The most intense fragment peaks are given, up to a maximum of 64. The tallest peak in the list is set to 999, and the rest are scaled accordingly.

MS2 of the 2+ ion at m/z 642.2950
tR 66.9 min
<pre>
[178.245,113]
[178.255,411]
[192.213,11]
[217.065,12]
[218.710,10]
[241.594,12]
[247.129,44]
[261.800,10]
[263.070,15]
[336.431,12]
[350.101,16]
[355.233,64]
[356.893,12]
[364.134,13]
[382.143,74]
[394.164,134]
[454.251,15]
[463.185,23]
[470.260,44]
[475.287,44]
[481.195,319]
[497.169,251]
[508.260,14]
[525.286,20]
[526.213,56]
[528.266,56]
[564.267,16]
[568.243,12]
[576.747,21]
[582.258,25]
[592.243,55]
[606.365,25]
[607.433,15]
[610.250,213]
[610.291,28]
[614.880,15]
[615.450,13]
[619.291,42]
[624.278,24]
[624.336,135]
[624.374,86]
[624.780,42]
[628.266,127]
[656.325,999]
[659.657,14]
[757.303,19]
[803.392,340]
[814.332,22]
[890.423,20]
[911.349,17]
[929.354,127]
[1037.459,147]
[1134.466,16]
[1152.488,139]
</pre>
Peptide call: LLQDGEFSM(+15.99)DL
Chance of being right: 0.99
Mods: oxidation on M9
Matched intensity: 71%
Bonds covered: 8 of 10
Residues whose order the peaks leave open: L1-Q3
Marked peaks: y2 at 247.129; int M(+15.99)D at 263.070; int SM(+15.99)D at 350.101; b3 at 355.233; int FSM(+15.99)-H2O at 364.134; int FSM(+15.99) at 382.143; y3 at 394.164; y4-H2O at 463.185; b4 at 470.260; y4 at 481.195; int FSM(+15.99)D at 497.169; y5-CH4SO at 564.267; y5-H2O at 610.250; p-CH4SO^2+ at 610.291; y5 at 628.266; b6 at 656.325; y6 at 757.303; b7 at 803.392; y7 at 814.332; b8 at 890.423; y8-H2O at 911.349; y8 at 929.354; b9 at 1037.459; b10-H2O at 1134.466; b10 at 1152.488

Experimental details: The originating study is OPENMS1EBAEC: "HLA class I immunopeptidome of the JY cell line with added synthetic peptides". Sample species: Homo sapiens. Experimental condition: strain: JY cell line. The peptides were analyzed without enzymatic digestion. Fragmentation used: CID.